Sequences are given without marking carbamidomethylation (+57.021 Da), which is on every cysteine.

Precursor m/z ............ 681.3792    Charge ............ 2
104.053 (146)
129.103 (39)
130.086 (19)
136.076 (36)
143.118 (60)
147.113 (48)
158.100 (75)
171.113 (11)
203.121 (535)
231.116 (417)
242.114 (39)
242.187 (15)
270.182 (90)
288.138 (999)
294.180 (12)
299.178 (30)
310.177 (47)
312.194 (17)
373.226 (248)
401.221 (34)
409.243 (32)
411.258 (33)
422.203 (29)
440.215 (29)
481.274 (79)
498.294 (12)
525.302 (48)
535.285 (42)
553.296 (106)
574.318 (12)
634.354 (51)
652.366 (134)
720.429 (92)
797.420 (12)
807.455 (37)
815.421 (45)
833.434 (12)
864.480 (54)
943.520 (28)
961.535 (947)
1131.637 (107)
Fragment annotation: {"147.113": "y1", "310.177": "y2", "409.243": "y3", "720.429": "y6", "807.455": "y7", "864.480": "y8", "961.535": "y9", "481.274": "y9++", "1131.637": "y11", "231.116": "b2", "288.138": "b3", "401.221": "b4", "129.103": "y1-H2O", "130.086": "y1-NH3", "943.520": "y9-H2O", "203.121": "a2", "373.226": "a4", "143.118": "int GL-CO", "171.113": "int GL", "242.114": "int PGS", "270.182": "int VGL", "294.180": "int PTI-H2O", "312.194": "int PTI", "411.258": "int PTIV", "440.215": "int PGSPT", "553.296": "int PGSPTI", "104.053": "imm. M", "136.076": "imm. Y"}
Proposed sequence: MVGLPGSPTIVYK (0.99)
Precursor mass error: +1.0 ppm | Matched intensity: 89% | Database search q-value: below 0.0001 | Source protein: Putative electron transfer flavoprotein, subunit beta (etfB, A0A060HJ67) | Location: 239-251 | Organism: Nitrososphaera viennensis | Precursor neutral mass: 1360.744 Da | Order not shown by the fragments: M1-V2, P8-I10

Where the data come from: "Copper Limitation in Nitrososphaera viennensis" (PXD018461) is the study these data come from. Biological source: Nitrososphaera viennensis EN76. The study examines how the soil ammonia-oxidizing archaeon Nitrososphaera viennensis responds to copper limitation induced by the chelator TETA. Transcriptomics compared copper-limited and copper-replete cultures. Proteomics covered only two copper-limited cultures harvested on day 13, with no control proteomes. The sample: strain: EN76; material: cells; treatment: copper limitation (TETA chelator); time: 13 days; extract: TRIzol protein extract. Enzyme: trypsin. For these measurements the instrument was Q Exactive Plus. Fragment m/z values are singly charged equivalents where a charge could be assigned, and as recorded otherwise.